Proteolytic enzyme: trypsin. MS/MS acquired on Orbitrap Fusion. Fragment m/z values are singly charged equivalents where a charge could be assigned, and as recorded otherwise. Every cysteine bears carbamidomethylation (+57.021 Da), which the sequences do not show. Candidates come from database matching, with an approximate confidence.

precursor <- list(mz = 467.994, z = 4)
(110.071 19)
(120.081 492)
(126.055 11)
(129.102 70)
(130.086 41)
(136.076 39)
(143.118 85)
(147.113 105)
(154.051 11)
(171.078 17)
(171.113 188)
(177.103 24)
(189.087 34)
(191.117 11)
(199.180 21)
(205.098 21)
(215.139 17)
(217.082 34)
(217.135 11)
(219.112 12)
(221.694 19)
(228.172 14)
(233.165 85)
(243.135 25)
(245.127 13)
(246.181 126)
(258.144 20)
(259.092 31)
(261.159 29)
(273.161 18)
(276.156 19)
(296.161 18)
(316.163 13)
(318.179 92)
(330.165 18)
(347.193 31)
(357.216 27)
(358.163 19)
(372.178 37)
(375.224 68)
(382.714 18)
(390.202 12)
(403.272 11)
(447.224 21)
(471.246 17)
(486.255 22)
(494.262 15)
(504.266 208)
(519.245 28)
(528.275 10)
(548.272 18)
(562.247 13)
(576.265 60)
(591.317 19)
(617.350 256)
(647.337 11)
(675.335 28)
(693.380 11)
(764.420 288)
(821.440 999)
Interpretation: SELILHHYPTSPFAEK
Reliability: 99%
Calculated monoisotopic mass: 1867.9468 Da; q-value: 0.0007; Observed mass: 1867.947 Da; Stretches of unproven order: S1-E2, I4-P9, T10-S11
Peak labels: 120.08 -> imm. F | 147.11 -> y1 | 129.10 -> y1-H2O | 130.09 -> y1-NH3 | 136.08 -> imm. Y | 189.09 -> a2 | 217.08 -> b2 | 347.19 -> y3 | 258.14 -> y2-H2O | 591.32 -> y5 | 110.07 -> imm. H | 276.16 -> y2 | 330.17 -> b3 | 296.16 -> y5^2 | 494.26 -> y4 | 316.16 -> internal-PFA | 390.20 -> y7^2